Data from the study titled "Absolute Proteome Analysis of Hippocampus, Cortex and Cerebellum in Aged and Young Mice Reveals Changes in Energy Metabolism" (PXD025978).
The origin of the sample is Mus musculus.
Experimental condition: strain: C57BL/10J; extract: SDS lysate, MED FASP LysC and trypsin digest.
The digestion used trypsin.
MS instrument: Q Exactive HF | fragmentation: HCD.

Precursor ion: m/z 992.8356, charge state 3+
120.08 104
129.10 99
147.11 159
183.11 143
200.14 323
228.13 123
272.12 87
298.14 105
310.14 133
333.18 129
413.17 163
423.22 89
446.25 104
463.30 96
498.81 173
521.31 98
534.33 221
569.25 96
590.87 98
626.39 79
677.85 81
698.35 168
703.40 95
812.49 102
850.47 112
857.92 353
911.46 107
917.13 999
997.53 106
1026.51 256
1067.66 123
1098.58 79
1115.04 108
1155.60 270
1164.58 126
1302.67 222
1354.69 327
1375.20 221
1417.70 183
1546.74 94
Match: QVPPDLFQPYIEEICQNLRGDVFQK - 0.60
Matched peaks:
| m/z | ion |
|---|---|
| 120.08 | imm F |
| 129.10 | y1-H2O |
| 147.11 | y1 |
| 200.14 | a2 |
| 228.13 | b2 |
| 521.31 | y4 |
| 917.13 | y23^3 |
| 1026.51 | y17^2 |
| 1375.20 | y23^2 |